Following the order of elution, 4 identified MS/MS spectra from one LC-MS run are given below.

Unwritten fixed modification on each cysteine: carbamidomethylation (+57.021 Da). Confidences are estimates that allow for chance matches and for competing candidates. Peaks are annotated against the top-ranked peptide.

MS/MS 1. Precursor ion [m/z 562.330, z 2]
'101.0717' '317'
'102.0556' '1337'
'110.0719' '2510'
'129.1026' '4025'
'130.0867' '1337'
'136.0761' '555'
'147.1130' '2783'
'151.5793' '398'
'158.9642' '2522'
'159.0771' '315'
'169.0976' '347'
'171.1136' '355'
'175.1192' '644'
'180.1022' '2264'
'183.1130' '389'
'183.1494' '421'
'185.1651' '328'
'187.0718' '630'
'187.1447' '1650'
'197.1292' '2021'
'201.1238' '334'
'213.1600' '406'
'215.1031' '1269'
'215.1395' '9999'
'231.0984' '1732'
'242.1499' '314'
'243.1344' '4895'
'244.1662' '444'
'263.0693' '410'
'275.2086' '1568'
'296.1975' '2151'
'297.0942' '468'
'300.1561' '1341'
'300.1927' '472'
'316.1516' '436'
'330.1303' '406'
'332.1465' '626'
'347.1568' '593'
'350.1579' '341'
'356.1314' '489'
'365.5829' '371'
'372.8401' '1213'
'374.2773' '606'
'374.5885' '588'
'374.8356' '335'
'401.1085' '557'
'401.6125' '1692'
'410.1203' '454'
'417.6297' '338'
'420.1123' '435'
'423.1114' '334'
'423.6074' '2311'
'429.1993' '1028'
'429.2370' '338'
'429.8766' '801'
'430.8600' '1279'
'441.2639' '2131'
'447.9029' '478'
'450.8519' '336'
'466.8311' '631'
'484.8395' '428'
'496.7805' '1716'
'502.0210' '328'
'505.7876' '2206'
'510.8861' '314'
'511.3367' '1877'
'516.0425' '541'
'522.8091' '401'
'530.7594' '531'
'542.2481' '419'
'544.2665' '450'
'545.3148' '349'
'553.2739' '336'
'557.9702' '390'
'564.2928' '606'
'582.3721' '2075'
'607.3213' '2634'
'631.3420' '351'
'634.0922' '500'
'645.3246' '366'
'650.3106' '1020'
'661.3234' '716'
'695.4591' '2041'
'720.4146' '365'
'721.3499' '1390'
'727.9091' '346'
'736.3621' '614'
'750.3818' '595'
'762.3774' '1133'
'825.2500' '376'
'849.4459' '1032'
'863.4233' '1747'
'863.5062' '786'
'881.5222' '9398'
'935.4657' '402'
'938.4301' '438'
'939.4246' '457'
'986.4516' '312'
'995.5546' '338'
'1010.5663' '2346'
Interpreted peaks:
  147.1130 y_1
  275.2086 y_2
  374.2773 y_3
  511.3367 y_4
  582.3721 y_5
  695.4591 y_6
  881.5222 y_8
  441.2639 y_8++
  1010.5663 y_9
  505.7876 y_9++
  243.1344 b_2
  300.1561 b_3
  429.1993 b_4
  750.3818 b_7
  849.4459 b_8
  129.1026 y_1-H2O
  130.0867 y_1-NH3
  863.5062 y_8-H2O
  496.7805 y_9-H2O++
  215.1395 a_2
  159.0771 int(Q[Deamidated]G-CO)
  187.0718 int(Q[Deamidated]G)
  102.0556 imm E
  110.0719 imm H
Candidate: LQ[Deamidated]GEIAHVKK
Estimated confidence: very strong
Formula: C50H86N14O15 | Theoretical neutral mass: 1122.6397 Da | Protein match: Keratin, type II cytoskeletal 2 epidermal (KRT2, P35908) | Order taken from the database: none

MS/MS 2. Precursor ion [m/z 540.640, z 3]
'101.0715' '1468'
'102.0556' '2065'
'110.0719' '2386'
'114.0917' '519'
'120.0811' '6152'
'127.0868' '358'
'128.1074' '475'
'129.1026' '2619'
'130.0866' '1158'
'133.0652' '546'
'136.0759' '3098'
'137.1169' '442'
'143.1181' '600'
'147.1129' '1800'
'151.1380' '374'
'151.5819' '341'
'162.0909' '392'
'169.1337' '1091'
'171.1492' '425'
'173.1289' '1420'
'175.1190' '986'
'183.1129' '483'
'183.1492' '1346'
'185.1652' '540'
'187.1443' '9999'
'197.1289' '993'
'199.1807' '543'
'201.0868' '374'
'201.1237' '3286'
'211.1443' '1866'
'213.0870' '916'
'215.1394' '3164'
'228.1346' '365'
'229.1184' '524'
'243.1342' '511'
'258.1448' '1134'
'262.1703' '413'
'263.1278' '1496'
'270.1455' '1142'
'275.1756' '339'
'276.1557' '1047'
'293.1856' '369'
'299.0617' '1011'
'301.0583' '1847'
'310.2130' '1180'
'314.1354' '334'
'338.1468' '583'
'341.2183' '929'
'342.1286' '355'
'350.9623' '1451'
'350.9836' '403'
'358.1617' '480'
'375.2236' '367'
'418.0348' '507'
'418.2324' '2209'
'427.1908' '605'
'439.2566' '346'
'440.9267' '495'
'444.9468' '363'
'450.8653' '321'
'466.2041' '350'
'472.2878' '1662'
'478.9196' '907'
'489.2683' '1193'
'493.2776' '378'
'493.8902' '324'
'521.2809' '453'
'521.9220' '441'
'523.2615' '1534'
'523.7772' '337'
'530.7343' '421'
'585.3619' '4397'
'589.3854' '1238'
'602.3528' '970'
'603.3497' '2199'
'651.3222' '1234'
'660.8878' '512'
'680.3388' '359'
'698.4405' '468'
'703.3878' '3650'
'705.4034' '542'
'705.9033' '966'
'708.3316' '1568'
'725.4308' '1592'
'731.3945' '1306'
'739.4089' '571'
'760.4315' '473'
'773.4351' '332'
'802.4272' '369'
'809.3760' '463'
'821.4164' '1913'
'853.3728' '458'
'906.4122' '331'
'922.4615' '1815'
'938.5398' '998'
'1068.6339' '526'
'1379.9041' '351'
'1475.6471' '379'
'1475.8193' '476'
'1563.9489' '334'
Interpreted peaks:
  147.1129 y_1
  276.1557 y_2
  375.2236 y_3
  585.3619 y_5
  293.1856 y_5++
  698.4405 y_6
  1068.6339 y_9
  603.3497 y_10++
  703.3878 y_12++
  215.1394 b_2
  680.3388 b_6
  809.3760 b_7
  922.4615 b_8
  129.1026 y_1-H2O
  130.0866 y_1-NH3
  258.1448 y_2-H2O
  197.1289 b_2-H2O
  187.1443 a_2
  310.2130 int(PLV)
  338.1468 int(AEH)
  439.2566 int(PLVE)
  466.2041 int(AEHQ)
  101.0715 imm Q
  102.0556 imm E
  110.0719 imm H
Candidate: TLAEHQQ[Deamidated]LIPLVEK
Estimated confidence: strong
Other possibilities: TLAEHQ[Deamidated]QLIPLVEK (very weak)
The doubt is over which residue is modified.
Formula: C73H122N18O23 | Theoretical neutral mass: 1618.8930 Da | Protein match: Ubiquitin carboxyl-terminal hydrolase isozyme L5 (UCHL5, Q9Y5K5) | Order taken from the database: T1-L2, A3-E4, P10-L11

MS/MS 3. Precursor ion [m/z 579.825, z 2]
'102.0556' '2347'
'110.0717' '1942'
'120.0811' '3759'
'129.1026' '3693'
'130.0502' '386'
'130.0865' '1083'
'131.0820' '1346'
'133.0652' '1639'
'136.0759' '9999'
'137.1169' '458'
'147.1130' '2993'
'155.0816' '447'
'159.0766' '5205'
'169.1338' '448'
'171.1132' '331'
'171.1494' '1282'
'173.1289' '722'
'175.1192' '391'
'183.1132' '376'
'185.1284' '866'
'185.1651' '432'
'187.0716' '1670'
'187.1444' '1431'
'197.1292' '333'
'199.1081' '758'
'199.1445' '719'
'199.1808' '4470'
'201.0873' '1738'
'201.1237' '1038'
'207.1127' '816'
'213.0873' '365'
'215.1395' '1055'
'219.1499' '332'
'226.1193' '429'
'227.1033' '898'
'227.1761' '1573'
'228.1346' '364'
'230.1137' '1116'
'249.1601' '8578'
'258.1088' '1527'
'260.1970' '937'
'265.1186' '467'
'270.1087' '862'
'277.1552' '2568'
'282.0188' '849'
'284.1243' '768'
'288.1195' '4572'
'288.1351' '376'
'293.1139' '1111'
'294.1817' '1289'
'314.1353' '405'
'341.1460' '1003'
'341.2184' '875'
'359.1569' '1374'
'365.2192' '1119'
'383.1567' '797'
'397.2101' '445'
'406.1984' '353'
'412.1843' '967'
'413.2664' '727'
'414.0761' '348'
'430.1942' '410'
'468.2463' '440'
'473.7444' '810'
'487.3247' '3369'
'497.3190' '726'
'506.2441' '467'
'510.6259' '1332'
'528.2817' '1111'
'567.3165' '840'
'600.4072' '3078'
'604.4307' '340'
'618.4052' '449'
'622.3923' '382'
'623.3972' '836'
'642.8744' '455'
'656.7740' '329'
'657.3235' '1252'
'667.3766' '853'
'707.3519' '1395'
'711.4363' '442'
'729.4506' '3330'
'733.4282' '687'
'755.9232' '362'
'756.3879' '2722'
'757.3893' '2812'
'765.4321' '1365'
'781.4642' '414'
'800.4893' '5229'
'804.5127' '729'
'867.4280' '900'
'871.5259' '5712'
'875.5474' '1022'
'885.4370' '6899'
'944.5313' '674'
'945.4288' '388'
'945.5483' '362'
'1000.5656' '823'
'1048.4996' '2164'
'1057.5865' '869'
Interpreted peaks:
  147.1130 y_1
  260.1970 y_2
  487.3247 y_5
  600.4072 y_6
  729.4506 y_7
  800.4893 y_8
  871.5259 y_9
  1000.5656 y_10
  1057.5865 y_11
  159.0766 b_2
  288.1195 b_3
  359.1569 b_4
  430.1942 b_5
  129.1026 y_1-H2O
  130.0865 y_1-NH3
  711.4363 y_7-H2O
  270.1087 b_3-H2O
  341.1460 b_4-H2O
  412.1843 b_5-H2O
  131.0820 a_2
  228.1346 int(LGG)
  258.1088 int(GQ[Deamidated]A)
  341.2184 int(LGGL)
  102.0556 imm E
Candidate: TGQ[Deamidated]AAELGGLLK
Estimated confidence: very strong
Formula: C50H87N13O18 | Theoretical neutral mass: 1157.6292 Da | Protein match: 26S proteasome non-ATPase regulatory subunit 11 (PSMD11, O00231) | Order taken from the database: G8-L10

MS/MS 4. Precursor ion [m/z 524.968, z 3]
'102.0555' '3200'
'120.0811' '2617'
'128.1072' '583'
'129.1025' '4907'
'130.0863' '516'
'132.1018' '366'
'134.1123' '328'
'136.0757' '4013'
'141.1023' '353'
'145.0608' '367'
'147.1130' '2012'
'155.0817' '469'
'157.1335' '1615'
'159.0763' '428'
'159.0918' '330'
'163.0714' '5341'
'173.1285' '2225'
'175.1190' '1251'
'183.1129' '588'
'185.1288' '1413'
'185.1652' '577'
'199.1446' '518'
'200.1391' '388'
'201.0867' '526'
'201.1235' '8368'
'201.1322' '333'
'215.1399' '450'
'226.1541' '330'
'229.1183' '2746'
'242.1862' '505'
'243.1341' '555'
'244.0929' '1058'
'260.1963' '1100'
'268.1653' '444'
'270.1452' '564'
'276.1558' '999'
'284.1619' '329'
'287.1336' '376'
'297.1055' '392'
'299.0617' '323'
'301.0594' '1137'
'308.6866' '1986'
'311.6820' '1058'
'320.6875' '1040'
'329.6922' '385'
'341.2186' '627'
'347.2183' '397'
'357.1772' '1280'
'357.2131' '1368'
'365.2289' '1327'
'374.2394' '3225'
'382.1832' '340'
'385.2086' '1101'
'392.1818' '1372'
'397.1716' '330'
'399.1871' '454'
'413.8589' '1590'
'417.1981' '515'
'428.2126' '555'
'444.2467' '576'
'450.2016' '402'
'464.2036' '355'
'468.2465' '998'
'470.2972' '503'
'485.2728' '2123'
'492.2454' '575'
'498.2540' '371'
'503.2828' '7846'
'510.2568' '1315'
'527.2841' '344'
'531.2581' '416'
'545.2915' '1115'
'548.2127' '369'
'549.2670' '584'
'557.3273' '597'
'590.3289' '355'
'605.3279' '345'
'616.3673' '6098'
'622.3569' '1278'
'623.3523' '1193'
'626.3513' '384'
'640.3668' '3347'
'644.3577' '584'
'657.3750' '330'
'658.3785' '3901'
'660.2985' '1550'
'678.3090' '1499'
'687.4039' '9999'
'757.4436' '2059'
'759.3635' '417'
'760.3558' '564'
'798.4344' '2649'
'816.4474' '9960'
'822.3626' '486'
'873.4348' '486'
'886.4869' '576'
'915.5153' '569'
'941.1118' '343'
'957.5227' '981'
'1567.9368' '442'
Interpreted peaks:
  147.1130 y_1
  260.1963 y_2
  374.2394 y_3
  503.2828 y_4
  616.3673 y_5
  308.6866 y_5++
  687.4039 y_6
  816.4474 y_7
  915.5153 y_8
  242.1862 b_2
  357.2131 b_3
  470.2972 b_4
  557.3273 b_5
  658.3785 b_6
  329.6922 b_6++
  757.4436 b_7
  886.4869 b_8
  957.5227 b_9
  129.1025 y_1-H2O
  130.0863 y_1-NH3
  485.2728 y_4-H2O
  798.4344 y_7-H2O
  640.3668 b_6-H2O
  320.6875 b_6-H2O++
  157.1335 int(AL-CO)
  173.1285 int(LS-CO)
  183.1129 int(LS-H2O)
  185.1288 int(AL)
  201.0867 int(EA)
  201.1235 int(LS)
  215.1399 int(LQ[Deamidated]-CO)
  229.1183 int(DL)
  243.1341 int(LQ[Deamidated])
  244.0929 int(Q[Deamidated]N)
  357.1772 int(LQ[Deamidated]N)
  417.1981 int(DLST)
  428.2126 int(ALQ[Deamidated]N)
  444.2467 int(KDLS)
  102.0555 imm E
Candidate: IKDLSTVEALQ[Deamidated]NLK
Estimated confidence: very strong
Formula: C69H121N17O24 | Theoretical neutral mass: 1571.8770 Da | Protein match: Acidic leucine-rich nuclear phosphoprotein 32 family member E (ANP32E, Q9BTT0) | Order taken from the database: I1-K2

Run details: Material from Homo sapiens was analysed. Recorded for this sample: strain: SH-SY5Y; material: cells; genotype: tetracycline-inducible TrkA expression, induced; treatment: NGF, unstimulated control (SILAC mix); method: Q Exactive, triple SILAC labelling; extract: TrkA interactome pull-down; silac time points: 0, 5, 10 min. Cleaved with trypsin. How were the ions fragmented? By HCD.